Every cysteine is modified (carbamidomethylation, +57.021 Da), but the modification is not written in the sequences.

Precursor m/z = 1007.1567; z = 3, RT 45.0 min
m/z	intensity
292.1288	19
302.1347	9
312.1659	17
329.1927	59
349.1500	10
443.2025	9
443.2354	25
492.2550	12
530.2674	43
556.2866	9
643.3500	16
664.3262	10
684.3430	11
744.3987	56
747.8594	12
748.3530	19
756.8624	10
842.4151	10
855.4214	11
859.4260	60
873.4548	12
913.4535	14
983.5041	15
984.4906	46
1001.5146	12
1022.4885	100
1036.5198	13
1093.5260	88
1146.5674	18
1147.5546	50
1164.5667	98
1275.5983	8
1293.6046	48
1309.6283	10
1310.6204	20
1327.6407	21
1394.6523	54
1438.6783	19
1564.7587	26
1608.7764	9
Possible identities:
* QPPHLQGTAAYYQGLTEAAYDTLSNPGR - high
Calculated monoisotopic mass: 3018.4472 Da
Observed mass: 3018.448 Da
Order not fixed by the main ion series: Q1-A10, E17-A18, Y20-D21, P26-R28
Labelled peaks: 292.1288 -> int(YQ), 302.1347 -> int(TEA), 312.1659 -> y3-NH3, 329.1927 -> y3, 349.1500 -> int(YQG), 443.2025 -> b4-NH3, 443.2354 -> y4, 492.2550 -> b10-H2O^2, 530.2674 -> y5, 556.2866 -> b5-NH3, 643.3500 -> y6, 664.3262 -> b12^2, 684.3430 -> b6-NH3, 744.3987 -> y7, 747.8594 -> b14-H2O^2, 748.3530 -> b14-NH3^2, 756.8624 -> b14^2, 842.4151 -> b8-NH3, 855.4214 -> b16-NH3^2, 913.4535 -> b9-NH3, 983.5041 -> b10-H2O, 984.4906 -> b10-NH3, 1001.5146 -> b10, 1022.4885 -> y9, 1093.5260 -> y10, 1146.5674 -> b11-H2O, 1147.5546 -> b11-NH3, 1275.5983 -> y12-H2O, 1293.6046 -> y12, 1309.6283 -> b12-H2O, 1310.6204 -> b12-NH3, 1327.6407 -> b12, 1394.6523 -> y13, 1438.6783 -> b13-NH3, 1564.7587 -> y15, 1608.7764 -> b15-NH3

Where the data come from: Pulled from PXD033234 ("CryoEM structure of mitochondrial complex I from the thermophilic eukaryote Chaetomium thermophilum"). The sample under study is from Thermochaetoides thermophila. Digestion enzyme: trypsin. Instrument used: Orbitrap Fusion Lumos. Fragmentation used: HCD.